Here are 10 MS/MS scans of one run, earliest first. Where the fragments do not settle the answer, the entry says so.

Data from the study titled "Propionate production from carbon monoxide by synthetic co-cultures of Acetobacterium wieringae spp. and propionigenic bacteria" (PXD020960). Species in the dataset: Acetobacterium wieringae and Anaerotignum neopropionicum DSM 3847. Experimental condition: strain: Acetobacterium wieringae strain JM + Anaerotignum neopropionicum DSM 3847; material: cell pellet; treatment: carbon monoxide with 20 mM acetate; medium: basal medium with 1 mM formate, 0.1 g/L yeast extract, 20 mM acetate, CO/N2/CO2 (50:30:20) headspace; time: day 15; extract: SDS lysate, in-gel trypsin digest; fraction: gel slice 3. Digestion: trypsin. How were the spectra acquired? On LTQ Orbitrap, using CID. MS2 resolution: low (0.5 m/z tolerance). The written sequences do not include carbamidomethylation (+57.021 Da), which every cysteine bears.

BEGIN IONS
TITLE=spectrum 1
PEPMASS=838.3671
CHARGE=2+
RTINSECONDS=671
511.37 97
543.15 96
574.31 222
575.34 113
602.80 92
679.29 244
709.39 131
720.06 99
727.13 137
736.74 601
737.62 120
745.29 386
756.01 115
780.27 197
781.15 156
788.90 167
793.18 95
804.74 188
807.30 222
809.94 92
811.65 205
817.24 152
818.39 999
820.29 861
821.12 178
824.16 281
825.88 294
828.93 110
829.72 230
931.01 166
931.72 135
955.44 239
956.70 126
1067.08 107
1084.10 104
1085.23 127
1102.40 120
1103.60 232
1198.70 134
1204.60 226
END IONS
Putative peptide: NADGNTGDINEN(deam)GQQK
Assignment confidence: speculative
Next best: NADGNTGDIN(deam)ENGQQK [speculative]
Precursor neutral mass: 1674.720 Da
Labelled peaks (top candidate): 575.34: y5, 602.80: y11(2+), 745.29: b8, 818.39: y7, 955.44: b10-17, 1103.60: y10, 1204.60: y11

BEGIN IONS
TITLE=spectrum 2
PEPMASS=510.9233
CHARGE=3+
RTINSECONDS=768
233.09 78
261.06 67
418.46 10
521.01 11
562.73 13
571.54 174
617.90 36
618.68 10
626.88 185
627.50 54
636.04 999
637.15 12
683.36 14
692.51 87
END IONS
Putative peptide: FLETANNEKEHAK
Assignment confidence: good
Mods: none
Backbone bonds with an ion: 3 of 12
Precursor neutral mass: 1529.748 Da
Termini: one end was not made by the enzyme
Labelled peaks: 233.09: a2, 261.06: b2, 571.54: y10(2+), 626.88: y11-18(2+), 636.04: y11(2+), 692.51: y12(2+)

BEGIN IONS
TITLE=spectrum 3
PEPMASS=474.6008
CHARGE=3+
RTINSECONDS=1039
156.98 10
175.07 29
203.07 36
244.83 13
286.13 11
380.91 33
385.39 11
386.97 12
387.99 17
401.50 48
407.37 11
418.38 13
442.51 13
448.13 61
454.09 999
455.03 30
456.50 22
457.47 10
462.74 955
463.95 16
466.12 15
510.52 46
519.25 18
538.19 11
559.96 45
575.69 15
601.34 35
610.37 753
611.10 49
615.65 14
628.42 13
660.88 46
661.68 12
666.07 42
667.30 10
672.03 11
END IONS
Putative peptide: TTTVSGDKITATVK
Assignment confidence: firm
Mods: none
Backbone bonds with an ion: 5 of 13
Precursor neutral mass: 1420.781 Da
Termini: one end was not made by the enzyme
Labelled peaks: 175.07: a2, 203.07: b2, 380.91: y7(2+), 510.52: y10(2+), 559.96: y11(2+), 601.34: y12-18(2+), 610.37: y12(2+), 660.88: y13(2+)

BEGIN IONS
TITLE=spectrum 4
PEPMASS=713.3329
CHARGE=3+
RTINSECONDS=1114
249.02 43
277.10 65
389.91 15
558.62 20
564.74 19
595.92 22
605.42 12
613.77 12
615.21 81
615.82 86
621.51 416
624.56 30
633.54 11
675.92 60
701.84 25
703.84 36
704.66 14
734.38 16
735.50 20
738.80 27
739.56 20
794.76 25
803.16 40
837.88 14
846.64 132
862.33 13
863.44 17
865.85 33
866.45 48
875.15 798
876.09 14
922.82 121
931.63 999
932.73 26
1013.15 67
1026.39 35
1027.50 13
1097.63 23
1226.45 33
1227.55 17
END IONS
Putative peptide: IYIGSQNDGGYSQAQHNGTK
Assignment confidence: good
Mods: none
Backbone bonds with an ion: 8 of 19
Precursor neutral mass: 2136.977 Da
Termini: one end was not made by the enzyme
Labelled peaks: 249.02: a2, 277.10: b2, 595.92: y11(2+), 615.21: y12-18(2+), 621.51: y18(3+), 624.56: y12(2+), 675.92: y19(3+), 738.80: y14(2+), 803.16: y15(2+), 846.64: y16(2+), 865.85: y17-18(2+), 875.15: y17(2+), 922.82: y18-18(2+) or y18-17(2+), 931.63: y18(2+), 1013.15: y19(2+)

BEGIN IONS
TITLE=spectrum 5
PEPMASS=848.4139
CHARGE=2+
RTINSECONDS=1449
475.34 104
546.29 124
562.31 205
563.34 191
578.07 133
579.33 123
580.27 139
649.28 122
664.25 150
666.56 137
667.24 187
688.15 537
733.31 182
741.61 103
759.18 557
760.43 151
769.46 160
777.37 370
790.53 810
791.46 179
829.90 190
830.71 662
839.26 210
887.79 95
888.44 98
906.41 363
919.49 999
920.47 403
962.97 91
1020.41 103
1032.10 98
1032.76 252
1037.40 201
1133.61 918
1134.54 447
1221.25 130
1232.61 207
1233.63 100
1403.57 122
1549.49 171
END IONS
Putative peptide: N(deam)GYQVTIEGGNSTVQK
Assignment confidence: good
Mods: deamidation on N1
Backbone bonds with an ion: 9 of 15
Precursor neutral mass: 1694.813 Da
Labelled peaks: 475.34: y4, 546.29: b5-17, 562.31: y5, 664.25: b6, 733.31: y7, 777.37: b7, 790.53: y8, 791.46: y8 isotope, 839.26: precursor-18(2+), 888.44: b8-18, 906.41: b8, 919.49: y9, 920.47: y9 isotope, 1020.41: b10, 1133.61: y11, 1232.61: y12, 1233.63: y12 isotope, 1403.57: b14-18

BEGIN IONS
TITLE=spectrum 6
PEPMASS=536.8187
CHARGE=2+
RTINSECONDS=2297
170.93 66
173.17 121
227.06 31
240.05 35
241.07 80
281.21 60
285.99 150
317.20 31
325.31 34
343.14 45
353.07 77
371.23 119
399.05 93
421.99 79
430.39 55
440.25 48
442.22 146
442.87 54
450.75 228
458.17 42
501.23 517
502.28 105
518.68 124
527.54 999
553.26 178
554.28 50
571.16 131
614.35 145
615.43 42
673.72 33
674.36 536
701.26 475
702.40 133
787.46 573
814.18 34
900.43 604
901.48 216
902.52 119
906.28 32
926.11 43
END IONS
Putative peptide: TALIEDLGLK
Assignment confidence: firm
Mods: none
Backbone bonds with an ion: 5 of 9
Precursor neutral mass: 1071.623 Da
Termini: one end was not made by the enzyme
Labelled peaks: 173.17: b2, 285.99: b3, 317.20: y3, 371.23: a4, 399.05: b4, 430.39: y4, 450.75: y8(2+), 527.54: precursor-18(2+), 674.36: y6, 787.46: y7, 900.43: y8, 901.48: y8 isotope

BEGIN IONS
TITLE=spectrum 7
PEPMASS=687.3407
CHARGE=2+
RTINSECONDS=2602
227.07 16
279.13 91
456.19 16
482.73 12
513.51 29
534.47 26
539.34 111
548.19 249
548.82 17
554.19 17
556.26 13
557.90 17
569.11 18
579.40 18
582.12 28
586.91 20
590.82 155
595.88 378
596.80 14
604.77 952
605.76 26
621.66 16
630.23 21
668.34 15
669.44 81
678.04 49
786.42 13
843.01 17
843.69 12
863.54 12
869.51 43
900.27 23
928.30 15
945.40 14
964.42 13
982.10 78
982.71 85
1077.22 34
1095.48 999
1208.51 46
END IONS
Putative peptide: DTEGGAGHGSLIIF
Assignment confidence: firm
Mods: none
Backbone bonds with an ion: 5 of 13
Precursor neutral mass: 1372.667 Da
Termini: one end was not made by the enzyme
Labelled peaks: 279.13: y2, 539.34: b12-18(2+), 548.19: b12(2+), 595.88: b13-18(2+), 604.77: b13(2+), 630.23: y13(2+), 869.51: b10, 982.71: b11, 1077.22: b12-18, 1095.48: b12, 1208.51: b13

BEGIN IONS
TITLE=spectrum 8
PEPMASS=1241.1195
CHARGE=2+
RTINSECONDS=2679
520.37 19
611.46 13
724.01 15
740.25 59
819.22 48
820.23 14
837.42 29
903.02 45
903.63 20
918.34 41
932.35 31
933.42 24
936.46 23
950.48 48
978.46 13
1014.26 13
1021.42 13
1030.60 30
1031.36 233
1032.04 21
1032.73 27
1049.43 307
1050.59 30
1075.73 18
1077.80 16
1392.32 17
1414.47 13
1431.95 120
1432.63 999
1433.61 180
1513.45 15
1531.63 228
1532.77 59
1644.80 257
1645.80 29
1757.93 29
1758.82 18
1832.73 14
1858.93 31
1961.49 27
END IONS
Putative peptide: MAEYQTILVPEAELDEEPLYK
Assignment confidence: good
Mods: none
Backbone bonds with an ion: 7 of 20
Precursor neutral mass: 2480.224 Da
Termini: one end was not made by the enzyme
Labelled peaks: 520.37: y4, 819.22: b7-18, 837.42: b7, 932.35: b8-18, 950.48: b8, 1031.36: b9-18, 1049.43: b9, 1050.59: b9 isotope, 1432.63: y12, 1433.61: y12 isotope, 1531.63: y13, 1532.77: y13 isotope, 1644.80: y14, 1645.80: y14 isotope, 1757.93: y15, 1758.82: y15 isotope, 1832.73: b16, 1858.93: y16

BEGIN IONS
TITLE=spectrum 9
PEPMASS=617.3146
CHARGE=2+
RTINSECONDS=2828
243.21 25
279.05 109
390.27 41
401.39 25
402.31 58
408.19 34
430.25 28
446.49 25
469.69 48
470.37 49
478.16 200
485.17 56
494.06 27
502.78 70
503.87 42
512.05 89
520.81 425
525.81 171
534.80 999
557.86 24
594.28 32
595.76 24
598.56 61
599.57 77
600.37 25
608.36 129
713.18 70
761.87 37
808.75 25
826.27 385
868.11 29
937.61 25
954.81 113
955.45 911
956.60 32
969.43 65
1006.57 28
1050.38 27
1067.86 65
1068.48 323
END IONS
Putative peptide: VEHSM(ox)LLELF
Assignment confidence: firm
Mods: oxidation on M5
Backbone bonds with an ion: 4 of 9
Precursor neutral mass: 1232.615 Da
Termini: one end was not made by the enzyme
Labelled peaks: 279.05: y2, 408.19: y3, 478.16: b8(2+), 525.81: b9-18(2+), 534.80: b9(2+), 608.36: precursor-18(2+), 713.18: b6, 826.27: b7, 955.45: b8, 956.60: b8 isotope, 1050.38: b9-18, 1068.48: b9

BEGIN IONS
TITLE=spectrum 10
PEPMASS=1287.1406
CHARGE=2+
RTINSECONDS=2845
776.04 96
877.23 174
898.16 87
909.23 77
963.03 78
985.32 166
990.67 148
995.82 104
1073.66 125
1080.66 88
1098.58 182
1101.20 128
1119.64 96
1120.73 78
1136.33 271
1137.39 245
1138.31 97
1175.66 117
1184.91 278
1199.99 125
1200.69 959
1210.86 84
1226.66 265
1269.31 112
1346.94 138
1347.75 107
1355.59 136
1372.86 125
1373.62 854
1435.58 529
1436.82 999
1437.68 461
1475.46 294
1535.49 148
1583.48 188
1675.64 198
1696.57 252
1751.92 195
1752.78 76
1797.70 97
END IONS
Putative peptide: LAGLGQNDESLQM(ox)PIITNISGEAW
Assignment confidence: good
Mods: oxidation on M13
Backbone bonds with an ion: 8 of 23
Precursor neutral mass: 2572.267 Da
Termini: one end was not made by the enzyme
Labelled peaks: 776.04: y7, 877.23: y8, 898.16: b9, 985.32: b10, 1098.58: b11, 1200.69: y11, 1226.66: b12, 1355.59: b13-18, 1373.62: b13, 1475.46: y13, 1583.48: b15, 1675.64: y15, 1696.57: b16, 1797.70: b17